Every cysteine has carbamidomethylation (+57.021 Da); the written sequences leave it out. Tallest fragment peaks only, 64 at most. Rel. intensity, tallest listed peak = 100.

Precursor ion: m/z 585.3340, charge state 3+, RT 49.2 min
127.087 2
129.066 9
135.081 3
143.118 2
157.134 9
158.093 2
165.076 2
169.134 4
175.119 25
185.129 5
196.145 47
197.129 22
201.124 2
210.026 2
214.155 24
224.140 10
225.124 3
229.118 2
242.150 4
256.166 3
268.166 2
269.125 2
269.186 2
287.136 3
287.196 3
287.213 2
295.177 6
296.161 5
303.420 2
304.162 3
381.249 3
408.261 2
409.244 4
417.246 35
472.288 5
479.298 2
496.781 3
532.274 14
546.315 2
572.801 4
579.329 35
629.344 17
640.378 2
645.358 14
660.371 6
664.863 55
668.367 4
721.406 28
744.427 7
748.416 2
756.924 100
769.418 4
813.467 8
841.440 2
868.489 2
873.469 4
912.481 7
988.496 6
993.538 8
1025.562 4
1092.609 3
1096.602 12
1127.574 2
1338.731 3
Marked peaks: y1+ +R = 175.119, y2+ +E = 304.162, y3+ +L = 417.246, y4+ +D = 532.274, y5+ +L = 645.358, y6+ +V = 744.427, y7+ +E = 873.469, y8+ +D = 988.496, y9++ +R = 572.801, y10++ +L = 629.344, y11++ +A = 664.863, y12++ +L = 721.406, y13++ +A = 756.924, y14++ +I = 813.467, b2+ +QI = 242.150, y1-NH3+ = 158.093, y2-NH3+ = 287.136, y9-NH3+ = 1127.574, y13-NH3++ = 748.416, b2-H2O+ = 224.140, b2-NH3+ = 225.124, b3-H2O+ = 295.177, b3-NH3+ = 296.161, b4-H2O+ = 408.261, b4-NH3+ = 409.244, b5-H2O+ = 479.298, b9-NH3+ = 993.538, b9-H2O++ = 496.781, b10-NH3+ = 1092.609, b10-H2O++ = 546.315, b12-H2O++ = 660.371, a2+ = 214.155, parent-H2O+++ = 579.329, internal-IA-CO = 157.134, internal-IA = 185.129, internal-EV-CO = 201.124, internal-EV = 229.118, internal-ALA = 256.166
Sequence: QIALALRDEVLDLER
Conf.: 99%
Mods: none | Formula: C76H132N22O25 | Mass error: +3.9 ppm | Backbone bonds with an ion: 14 of 14 | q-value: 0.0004 | Source protein: 5-methyltetrahydropteroyltriglutamate--homocysteine methyltransferase (metE, A0A0S4KPR4) | Residues: 586-600 | Species: Candidatus Nitrospira | Observed mass: 1752.980 Da

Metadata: Species of origin: Candidatus Nitrospira inopinata. Proteins were cut into peptides with trypsin. Run on Q Exactive HF, fragmented with HCD.